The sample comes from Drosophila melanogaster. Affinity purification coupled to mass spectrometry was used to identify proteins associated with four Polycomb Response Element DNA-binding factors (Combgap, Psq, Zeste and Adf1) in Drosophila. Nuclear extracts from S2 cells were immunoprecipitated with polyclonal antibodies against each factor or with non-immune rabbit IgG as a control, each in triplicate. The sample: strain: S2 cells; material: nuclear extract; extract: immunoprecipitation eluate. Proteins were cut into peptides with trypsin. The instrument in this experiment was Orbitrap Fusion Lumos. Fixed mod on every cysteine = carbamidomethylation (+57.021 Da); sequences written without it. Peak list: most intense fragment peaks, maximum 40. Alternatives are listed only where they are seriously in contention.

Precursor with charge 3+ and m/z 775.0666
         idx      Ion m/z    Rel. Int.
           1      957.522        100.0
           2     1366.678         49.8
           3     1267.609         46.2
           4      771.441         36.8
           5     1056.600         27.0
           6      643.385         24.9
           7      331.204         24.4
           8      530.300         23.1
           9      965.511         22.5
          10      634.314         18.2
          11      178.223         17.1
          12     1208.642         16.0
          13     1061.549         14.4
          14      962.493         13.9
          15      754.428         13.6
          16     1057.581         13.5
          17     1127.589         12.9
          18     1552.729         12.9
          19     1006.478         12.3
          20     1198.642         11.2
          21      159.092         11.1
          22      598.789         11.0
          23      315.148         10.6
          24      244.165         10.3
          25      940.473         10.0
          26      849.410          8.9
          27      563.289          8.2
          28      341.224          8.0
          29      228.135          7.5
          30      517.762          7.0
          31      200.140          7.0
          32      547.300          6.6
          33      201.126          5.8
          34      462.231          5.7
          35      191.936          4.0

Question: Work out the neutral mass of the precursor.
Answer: 2322.178 Da, where the mass equals 3 times (m/z − 1.00728).

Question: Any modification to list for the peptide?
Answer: No reportable modification.

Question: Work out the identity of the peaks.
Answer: 244.165 y2+, 331.204 y3+, 530.300 y5+, 643.385 y6+, 771.441 y7+, 957.522 y8+, 1056.600 y9+, 1198.642 y11+, 228.135 b2+, 965.511 b9+, 598.789 b11++, 1267.609 b12+, 634.314 b12++, 1366.678 b13+, 1552.729 b14+, 754.428 y7-NH3+, 940.473 y8-NH3+, 547.300 b5-H2O+, 849.410 b8-NH3+, 200.140 a2+, 201.126 internal-TV, 315.148 internal-WQ, 159.092 Imm-W

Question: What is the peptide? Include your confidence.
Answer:
* LNTVHVSDVCAAVWQLAQSPK (confidence 99%)